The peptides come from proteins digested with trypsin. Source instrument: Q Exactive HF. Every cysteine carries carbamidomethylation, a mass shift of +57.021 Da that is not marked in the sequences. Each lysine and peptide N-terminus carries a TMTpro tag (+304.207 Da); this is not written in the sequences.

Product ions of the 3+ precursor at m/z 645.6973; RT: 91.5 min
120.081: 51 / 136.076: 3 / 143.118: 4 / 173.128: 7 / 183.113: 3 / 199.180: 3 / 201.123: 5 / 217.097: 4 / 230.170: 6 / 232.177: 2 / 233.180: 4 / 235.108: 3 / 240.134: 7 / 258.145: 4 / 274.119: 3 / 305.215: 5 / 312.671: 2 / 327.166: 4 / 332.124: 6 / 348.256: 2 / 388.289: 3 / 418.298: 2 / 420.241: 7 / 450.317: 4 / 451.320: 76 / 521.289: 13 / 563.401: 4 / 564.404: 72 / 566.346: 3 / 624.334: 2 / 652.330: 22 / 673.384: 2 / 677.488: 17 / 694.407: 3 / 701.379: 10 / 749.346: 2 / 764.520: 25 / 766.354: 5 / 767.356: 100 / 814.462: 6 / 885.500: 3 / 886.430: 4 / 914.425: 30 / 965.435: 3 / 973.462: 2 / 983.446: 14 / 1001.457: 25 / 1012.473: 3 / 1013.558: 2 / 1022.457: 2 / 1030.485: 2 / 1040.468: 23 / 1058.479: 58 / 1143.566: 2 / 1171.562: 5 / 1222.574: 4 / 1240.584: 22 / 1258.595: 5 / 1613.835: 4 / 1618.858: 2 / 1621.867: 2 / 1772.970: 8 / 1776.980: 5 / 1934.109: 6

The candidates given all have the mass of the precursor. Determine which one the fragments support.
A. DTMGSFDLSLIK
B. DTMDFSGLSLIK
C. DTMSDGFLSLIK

B, peptide DTMDFSGLSLIK. The b and y ions that match come to 10 for A, 13 for B and 10 for C.

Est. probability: 99%
Annotated peaks: imm(F) = 120.081; internal LS-CO = 173.128; internal LS-H2O = 183.113; internal LS = 201.123; internal FS-H2O = 217.097; internal FS = 235.108; internal SGL-H2O = 240.134; internal SGL = 258.145; cleaved tag = 305.215; b1 = 420.241; y1 = 451.320; b2 = 521.289; y2 = 564.404; a3 = 624.334; b3 = 652.330; y3 = 677.488; b4-H2O = 749.346; y4 = 764.520; b4 = 767.356; a5 = 886.430; b5 = 914.425; a6 = 973.462; b6-H2O = 983.446; b6 = 1001.457; a7 = 1030.485; b7-H2O = 1040.468; b7 = 1058.479; a8 = 1143.566; b8 = 1171.562; b9-H2O = 1240.584; b9 = 1258.595